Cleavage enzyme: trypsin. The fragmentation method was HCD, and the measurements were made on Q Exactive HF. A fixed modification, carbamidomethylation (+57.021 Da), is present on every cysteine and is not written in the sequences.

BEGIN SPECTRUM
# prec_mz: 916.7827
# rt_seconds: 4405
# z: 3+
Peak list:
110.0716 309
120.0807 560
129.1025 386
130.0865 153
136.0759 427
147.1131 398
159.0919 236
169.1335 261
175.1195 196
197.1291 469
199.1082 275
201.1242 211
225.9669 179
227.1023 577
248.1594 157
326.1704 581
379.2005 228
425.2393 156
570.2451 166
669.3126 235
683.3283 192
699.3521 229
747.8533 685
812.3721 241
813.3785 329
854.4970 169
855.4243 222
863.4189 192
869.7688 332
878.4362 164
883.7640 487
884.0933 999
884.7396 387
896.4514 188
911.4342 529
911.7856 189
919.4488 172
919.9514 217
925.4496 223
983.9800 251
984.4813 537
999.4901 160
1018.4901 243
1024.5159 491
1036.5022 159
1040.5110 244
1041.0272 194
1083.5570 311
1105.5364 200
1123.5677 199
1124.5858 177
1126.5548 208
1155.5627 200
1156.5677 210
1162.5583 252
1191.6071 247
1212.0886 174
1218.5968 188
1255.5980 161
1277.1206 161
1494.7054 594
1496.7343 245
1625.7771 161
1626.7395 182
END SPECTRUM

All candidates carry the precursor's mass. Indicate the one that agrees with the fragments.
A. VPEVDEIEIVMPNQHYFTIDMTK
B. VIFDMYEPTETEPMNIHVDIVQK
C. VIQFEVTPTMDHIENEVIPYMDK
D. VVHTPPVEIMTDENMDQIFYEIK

Option: A; peptide: VPEVDEIEIVMPNQHYFTIDMTK.

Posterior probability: 99%
Fragment ions: {"Imm-H": 110.0716, "Imm-F": 120.0807, "y1-18": 129.1025, "y1-17": 130.0865, "Imm-Y": 136.0759, "y1": 147.1131, "a2": 169.1335, "b2": 197.1291, "int. PE-28": 199.1082, "int. PE": 227.1023, "y2": 248.1594, "b3": 326.1704, "y3": 379.2005, "b4": 425.2393, "b6": 669.3126, "int. PEVDEI": 683.3283, "y12^2": 747.8533, "y13^2": 813.3785, "y7": 855.4243, "b8": 911.4342, "y15^2": 919.4488, "y15^2 iso1": 919.9514, "y16^2": 983.9800, "y16^2 iso1": 984.4813, "y8": 1018.4901, "b9": 1024.5159, "y17^2": 1040.5110, "b10": 1123.5677, "y9": 1155.5627, "y9 iso1": 1156.5677, "y19^2": 1162.5583, "y20^2": 1212.0886, "y12": 1494.7054, "y13": 1625.7771}